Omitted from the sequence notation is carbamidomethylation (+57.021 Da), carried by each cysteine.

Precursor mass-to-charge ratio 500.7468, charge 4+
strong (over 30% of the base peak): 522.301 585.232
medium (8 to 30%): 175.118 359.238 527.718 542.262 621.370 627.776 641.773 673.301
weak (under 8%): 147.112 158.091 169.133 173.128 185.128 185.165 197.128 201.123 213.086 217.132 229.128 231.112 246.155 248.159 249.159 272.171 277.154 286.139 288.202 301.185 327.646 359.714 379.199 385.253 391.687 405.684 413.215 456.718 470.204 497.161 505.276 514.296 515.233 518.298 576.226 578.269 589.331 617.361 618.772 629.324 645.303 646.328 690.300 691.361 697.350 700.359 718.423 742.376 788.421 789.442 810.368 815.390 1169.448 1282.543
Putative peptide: RGWDSAHEDDLPVYLAR
Certainty: 0.99
Other candidates: nothing close
Modifications: none | Molecular formula: C88H130N26O28 | Monoisotopic mass: 1998.9548 Da | Precursor mass error: +1.7 ppm | Bonds covered: 12 of 16 | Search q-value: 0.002 | Source protein: Dihydropyrimidinase like 3 (DPYSL3, A0A8I3PFJ6) | Residues: 6-22 | Species: Canis lupus | Measured neutral mass: 1998.958 Da | Residues whose order the peaks leave open: R1-D4, S5-A6
Ion assignments: {"158.091": "y1-NH3", "169.133": "internal PV-CO", "175.118": "y1", "185.128": "internal LA", "197.128": "internal PV", "229.128": "y2-NH3", "246.155": "y2", "249.159": "internal YL-CO", "277.154": "internal YL", "359.238": "y3", "359.714": "y6 2+", "405.684": "b7 2+", "470.204": "b8 2+", "497.161": "internal HEDD", "505.276": "y4-NH3", "515.233": "b4", "522.301": "y4", "527.718": "b9 2+", "576.226": "b10-H2O 2+", "585.232": "b10 2+", "621.370": "y5", "641.773": "b11 2+", "645.303": "a6", "673.301": "b6", "690.300": "b12 2+", "718.423": "y6", "810.368": "b7", "1169.448": "b10", "1282.543": "b11"}

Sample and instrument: Origin (species): Canis lupus lupus. The sample: material: periodontal ligament stem cells. The proteins were cleaved with trypsin. Which instrument? Q Exactive.